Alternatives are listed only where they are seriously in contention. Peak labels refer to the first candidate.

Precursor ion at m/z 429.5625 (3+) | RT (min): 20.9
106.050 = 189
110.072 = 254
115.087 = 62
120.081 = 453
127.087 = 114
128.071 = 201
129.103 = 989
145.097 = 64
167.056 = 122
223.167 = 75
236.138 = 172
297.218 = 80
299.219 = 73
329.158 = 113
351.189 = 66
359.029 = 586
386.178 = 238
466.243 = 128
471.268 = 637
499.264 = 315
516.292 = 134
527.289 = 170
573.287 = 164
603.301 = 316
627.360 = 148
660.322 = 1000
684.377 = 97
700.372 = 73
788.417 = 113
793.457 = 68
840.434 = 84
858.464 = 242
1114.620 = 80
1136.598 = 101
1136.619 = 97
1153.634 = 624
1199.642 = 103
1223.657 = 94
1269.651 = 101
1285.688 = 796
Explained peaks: y(1) 106.050 | immonium H 110.072 | immonium F 120.081 | b(3) 329.158 | int. GHR 351.189 | b(4) 386.178 | y(4) 466.243 | a(5) 471.268 | b(5) 499.264 | y(5) 603.301 | b(6) 627.360 | y(6) 660.322 | b(7) 684.377 | y(7) 788.417 | y(10) 1114.620
Putative IDs: {"GDRGIKGHRGFS": 0.99}
Mods: none; Share of listed intensity explained: 43%; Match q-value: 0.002; Species: Homo sapiens; Measured neutral mass: 1285.666 Da

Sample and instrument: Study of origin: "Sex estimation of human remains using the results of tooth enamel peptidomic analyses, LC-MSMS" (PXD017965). Sample origin: Homo sapiens. Experimental condition: material: tooth enamel (archaeological remains). The peptides went into the measurement without being digested by a protease. The mass spectrometer was Q Exactive.